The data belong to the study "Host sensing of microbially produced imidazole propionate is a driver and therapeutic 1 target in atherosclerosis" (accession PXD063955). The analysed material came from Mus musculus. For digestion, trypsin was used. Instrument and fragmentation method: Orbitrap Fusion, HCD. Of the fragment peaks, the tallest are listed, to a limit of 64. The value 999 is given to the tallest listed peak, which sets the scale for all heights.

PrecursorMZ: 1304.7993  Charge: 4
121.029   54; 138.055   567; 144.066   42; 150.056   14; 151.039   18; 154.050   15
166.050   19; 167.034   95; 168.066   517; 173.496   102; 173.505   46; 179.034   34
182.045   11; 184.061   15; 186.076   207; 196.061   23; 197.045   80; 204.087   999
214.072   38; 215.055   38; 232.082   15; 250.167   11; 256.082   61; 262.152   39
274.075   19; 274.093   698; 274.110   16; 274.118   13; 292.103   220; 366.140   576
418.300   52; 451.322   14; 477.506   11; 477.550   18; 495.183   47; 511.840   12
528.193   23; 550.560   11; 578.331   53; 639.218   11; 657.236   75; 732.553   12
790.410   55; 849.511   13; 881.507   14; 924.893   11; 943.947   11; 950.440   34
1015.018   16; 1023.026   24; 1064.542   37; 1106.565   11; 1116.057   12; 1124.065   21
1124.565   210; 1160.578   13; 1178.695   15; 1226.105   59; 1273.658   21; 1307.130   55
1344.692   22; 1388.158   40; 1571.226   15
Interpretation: (+304.21)-LC(+57.02)PDC(+57.02)PLLAPLNDSR, glycosylated (about 3171 Da of glycan, composition uncertain)
Match probability: 0.90
Annotated peaks:
121.029   54 = ?; 138.055   567 = HexNAc fragment oxonium; 144.066   42 = HexNAc fragment oxonium; 150.056   14 = ?; 151.039   18 = ?; 154.050   15 = ?
166.050   19 = ?; 167.034   95 = ?; 168.066   517 = HexNAc-2H2O oxonium; 173.496   102 = ?; 173.505   46 = ?; 179.034   34 = ?
182.045   11 = ?; 184.061   15 = ?; 186.076   207 = HexNAc-H2O oxonium; 196.061   23 = ?; 197.045   80 = ?; 204.087   999 = HexNAc oxonium
214.072   38 = ?; 215.055   38 = ?; 232.082   15 = ?; 250.167   11 = ?; 256.082   61 = ?; 262.152   39 = y2
274.075   19 = ?; 274.093   698 = NeuAc-H2O oxonium; 274.110   16 = ?; 274.118   13 = ?; 292.103   220 = NeuAc oxonium; 366.140   576 = HexHexNAc oxonium
418.300   52 = b1; 451.322   14 = ?; 477.506   11 = ?; 477.550   18 = ?; 495.183   47 = ?; 511.840   12 = ?
528.193   23 = Hex2HexNAc oxonium; 550.560   11 = ?; 578.331   53 = b2; 639.218   11 = ?; 657.236   75 = HexHexNAcNeuAc oxonium; 732.553   12 = ?
790.410   55 = b4; 849.511   13 = ?; 881.507   14 = ?; 924.893   11 = ?; 943.947   11 = ?; 950.440   34 = b5
1015.018   16 = ?; 1023.026   24 = Y0^2; 1064.542   37 = ?; 1106.565   11 = ?; 1116.057   12 = ?; 1124.065   21 = ?
1124.565   210 = Y1^2; 1160.578   13 = b7; 1178.695   15 = ?; 1226.105   59 = Y2^2; 1273.658   21 = b8; 1307.130   55 = Y3^2
1344.692   22 = b9; 1388.158   40 = Y4^2; 1571.226   15 = ?